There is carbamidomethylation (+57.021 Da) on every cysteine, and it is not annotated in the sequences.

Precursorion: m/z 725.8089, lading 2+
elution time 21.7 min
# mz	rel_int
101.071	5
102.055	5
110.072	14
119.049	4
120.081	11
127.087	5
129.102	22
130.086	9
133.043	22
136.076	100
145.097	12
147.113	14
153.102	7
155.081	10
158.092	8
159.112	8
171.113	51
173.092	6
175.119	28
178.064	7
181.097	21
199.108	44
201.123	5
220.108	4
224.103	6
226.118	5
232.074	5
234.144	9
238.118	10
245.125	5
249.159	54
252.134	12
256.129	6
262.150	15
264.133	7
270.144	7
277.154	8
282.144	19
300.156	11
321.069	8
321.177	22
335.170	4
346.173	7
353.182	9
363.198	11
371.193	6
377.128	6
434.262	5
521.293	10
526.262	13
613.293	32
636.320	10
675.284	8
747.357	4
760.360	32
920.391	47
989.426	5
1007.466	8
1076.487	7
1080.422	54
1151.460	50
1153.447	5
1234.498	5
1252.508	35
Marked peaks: y1 +R (175.12) | y2 +S (262.15) | y3 +T (363.20) | y4 +Y (526.26) | y5 +S (613.29) | y6 +F (760.36) | y7 +C (920.39) | y8 +C (1080.42) | y9 +A (1151.46) | y10 +T (1252.51) | y11^2 +P (675.28) | b2 +TP (199.11) | b3 +T (300.16) | b4 +A (371.19) | y1-NH3 (158.09) | y2-NH3 (245.13) | y3-NH3 (346.17) | y10-H2O (1234.50) | b2-H2O (181.10) | b3-H2O (282.14) | b4-H2O (353.18) | a2 (171.11) | internal TA-CO (145.10) | internal TA-H2O (155.08) | internal TA (173.09) | internal AC (232.07) | internal PTA-H2O (252.13) | internal PTA (270.14) | internal CC (321.07) | imm(F) (120.08) | imm(C(cam)) (133.04) | imm(Y) (136.08)
Peptide: TPTACCFSYTSR, 0.99
PTMs: only the fixed ones; Matched intensity: 70%; Bonds covered: 11 of 11

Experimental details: This one is from Homo sapiens. Supernatant of stimulated PBMCs, analysed by LC-MS/MS on a Q Exactive; technical injections a and b per donor. Recorded for this sample: material: PBMC supernatant (secretome). How were the ions fragmented? By HCD.